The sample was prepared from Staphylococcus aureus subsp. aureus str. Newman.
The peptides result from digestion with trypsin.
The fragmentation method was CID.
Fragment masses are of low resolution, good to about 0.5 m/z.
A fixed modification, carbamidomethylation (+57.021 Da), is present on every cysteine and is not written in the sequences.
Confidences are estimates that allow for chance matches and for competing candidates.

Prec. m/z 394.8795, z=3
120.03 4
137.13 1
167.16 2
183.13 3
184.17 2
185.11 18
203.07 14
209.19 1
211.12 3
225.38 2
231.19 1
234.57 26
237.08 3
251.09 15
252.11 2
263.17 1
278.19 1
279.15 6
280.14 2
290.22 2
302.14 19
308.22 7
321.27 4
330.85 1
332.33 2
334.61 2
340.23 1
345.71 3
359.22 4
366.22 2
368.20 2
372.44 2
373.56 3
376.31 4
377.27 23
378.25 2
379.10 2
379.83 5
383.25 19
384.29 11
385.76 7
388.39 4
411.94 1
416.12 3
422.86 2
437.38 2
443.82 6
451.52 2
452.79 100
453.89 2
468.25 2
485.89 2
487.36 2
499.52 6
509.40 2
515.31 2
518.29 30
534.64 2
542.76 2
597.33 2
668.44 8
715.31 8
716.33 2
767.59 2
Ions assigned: 185.11: y1; 321.27: y2; 468.25: y3; 234.57: y3++; 597.33: y4; 668.44: y5; 334.61: y5++; 452.79: y7++; 302.14: y7+++; 518.29: y8++; 279.15: b2; 416.12: b3; 715.31: b6; 251.09: a2; 716.33: b6 iso1
Proposed peptide: FMHVAEFK(+8)R(+10)
Match probability: 99%
Modifications: a heavy SILAC label on K8 and a heavy SILAC label on R9
Molecular formula: C42[13C]12H81N9[15N]6O12S
Mass error: +2.7 ppm
Explained intensity: 58%
Backbone bonds with an ion: 8 of 8
From protein: UDP-N-acetylglucosamine 1-carboxyvinyltransferase 1 (murA1, Q931H5)
Location: 335-343
Protein's organism: Staphylococcus aureus
Observed mass: 1181.617 Da
Stretches of unproven order: none